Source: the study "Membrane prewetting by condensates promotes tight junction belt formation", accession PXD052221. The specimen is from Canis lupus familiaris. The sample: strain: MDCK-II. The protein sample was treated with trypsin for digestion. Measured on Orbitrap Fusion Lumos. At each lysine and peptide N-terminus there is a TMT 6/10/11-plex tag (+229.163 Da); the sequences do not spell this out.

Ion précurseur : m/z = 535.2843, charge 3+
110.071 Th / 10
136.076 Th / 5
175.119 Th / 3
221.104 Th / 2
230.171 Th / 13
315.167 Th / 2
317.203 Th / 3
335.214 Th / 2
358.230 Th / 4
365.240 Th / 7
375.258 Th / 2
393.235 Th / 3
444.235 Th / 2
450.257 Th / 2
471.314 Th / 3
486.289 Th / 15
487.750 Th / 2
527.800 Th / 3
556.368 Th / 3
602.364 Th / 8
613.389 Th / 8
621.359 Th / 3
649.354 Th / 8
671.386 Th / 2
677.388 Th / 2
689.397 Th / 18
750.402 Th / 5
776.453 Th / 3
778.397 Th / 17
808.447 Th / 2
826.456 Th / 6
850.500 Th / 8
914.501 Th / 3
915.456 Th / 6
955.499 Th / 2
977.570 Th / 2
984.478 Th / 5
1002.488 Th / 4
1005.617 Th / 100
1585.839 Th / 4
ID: QQYEHSVQISR
Estimated confidence: 99%
Modifications: only the fixed ones
Calculated mass: 1602.8317 Da
Precursor error: -0.4 ppm
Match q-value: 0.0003
Order not shown by the fragments: V7-S10
Annotated peaks: 175.119: y1; 602.364: y5; 689.397: y6; 826.456: y7; 955.499: y8; 358.230: b1; 486.289: b2; 649.354: b3; 778.397: b4; 915.456: b5; 1002.488: b6; 671.386: y6-H2O; 808.447: y7-H2O; 984.478: b6-H2O; 621.359: a3; 750.402: a4; 315.167: internal SVQ; 110.071: imm H; 136.076: imm Y; 230.171: intact tag